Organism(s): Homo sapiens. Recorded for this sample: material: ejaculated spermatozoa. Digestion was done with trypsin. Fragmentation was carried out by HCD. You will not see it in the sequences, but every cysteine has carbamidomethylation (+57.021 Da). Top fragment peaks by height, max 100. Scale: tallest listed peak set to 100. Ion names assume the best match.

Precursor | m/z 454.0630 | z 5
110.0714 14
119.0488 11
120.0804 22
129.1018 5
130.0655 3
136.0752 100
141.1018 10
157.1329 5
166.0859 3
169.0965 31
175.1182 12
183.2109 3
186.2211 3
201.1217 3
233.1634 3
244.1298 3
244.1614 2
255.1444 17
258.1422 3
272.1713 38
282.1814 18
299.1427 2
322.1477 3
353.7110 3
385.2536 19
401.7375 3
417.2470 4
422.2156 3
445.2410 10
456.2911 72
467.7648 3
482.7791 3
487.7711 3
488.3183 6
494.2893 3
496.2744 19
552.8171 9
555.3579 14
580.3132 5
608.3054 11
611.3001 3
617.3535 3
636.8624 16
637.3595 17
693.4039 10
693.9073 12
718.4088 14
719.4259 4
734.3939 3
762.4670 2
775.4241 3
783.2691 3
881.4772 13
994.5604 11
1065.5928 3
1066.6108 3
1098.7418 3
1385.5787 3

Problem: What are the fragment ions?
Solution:
175.1182: y1+
272.1713: y2+
385.2536: y3+
456.2911: y4+
555.3579: y5+
881.4772: y7+
994.5604: y8+
467.7648: b8++
496.2744: b9++
552.8171: b10++
636.8624: b12++
693.4039: b13++
255.1444: y2-NH3+
141.1018: internal PA-CO
169.0965: internal PA
201.1217: internal LS
258.1422: internal LSG
282.1814: internal LPA
445.2410: internal PALY
608.3054: internal PALYY
110.0714: imm H
120.0804: imm F
136.0752: imm Y
637.3595: b12++ iso1
693.9073: b13++ iso1

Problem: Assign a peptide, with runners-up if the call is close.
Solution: HKHLAFLSGLPALYYVALPR
ID confidence: 0.99

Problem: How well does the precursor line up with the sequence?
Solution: That is an error of 0.0 ppm, since the calculated m/z is 454.0630.